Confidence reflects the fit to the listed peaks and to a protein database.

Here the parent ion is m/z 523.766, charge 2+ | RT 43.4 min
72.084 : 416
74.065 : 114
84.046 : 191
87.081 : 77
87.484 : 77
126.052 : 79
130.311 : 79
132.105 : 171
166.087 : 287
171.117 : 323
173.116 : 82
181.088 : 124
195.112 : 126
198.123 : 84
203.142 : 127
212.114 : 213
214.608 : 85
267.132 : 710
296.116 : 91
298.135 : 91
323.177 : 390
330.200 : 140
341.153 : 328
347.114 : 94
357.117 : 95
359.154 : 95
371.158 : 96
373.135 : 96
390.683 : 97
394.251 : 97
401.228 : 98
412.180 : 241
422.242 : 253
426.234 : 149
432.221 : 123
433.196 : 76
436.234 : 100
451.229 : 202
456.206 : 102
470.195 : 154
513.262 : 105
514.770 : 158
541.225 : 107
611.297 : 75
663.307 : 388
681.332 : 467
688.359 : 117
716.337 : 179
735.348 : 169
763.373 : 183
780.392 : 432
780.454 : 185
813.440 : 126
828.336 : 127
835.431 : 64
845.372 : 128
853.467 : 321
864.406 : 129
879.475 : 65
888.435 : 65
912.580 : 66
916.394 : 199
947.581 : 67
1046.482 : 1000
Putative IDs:
1. QETPPQVTF (99%)
Molecular formula: C47H71N11O16
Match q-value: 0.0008
Protein match: Capping protein, Arp2/3 and myosin-I linker protein 2 (CARMIL2, Q6F5E8)
Neutral mass: 1045.517 Da
Matched peaks: {"166.09": "y1", "267.13": "y2", "359.15": "b3", "426.23": "internal PQVT", "456.21": "b4", "663.31": "b6-18", "681.33": "b6", "688.36": "y6", "763.37": "b7-17", "780.39": "b7", "864.41": "b8-17"}

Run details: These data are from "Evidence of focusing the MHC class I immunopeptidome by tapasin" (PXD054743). Sample species: Homo sapiens. Recorded for this sample: strain: LCL 721.220; material: B-lymphoblast cell line; genotype: HLA-B*44:05 with tapasin; extract: MHC class I immunoaffinity purified peptides, acid eluted; fraction: 4. The peptides were measured without protease digestion. MS used: TripleTOF 5600.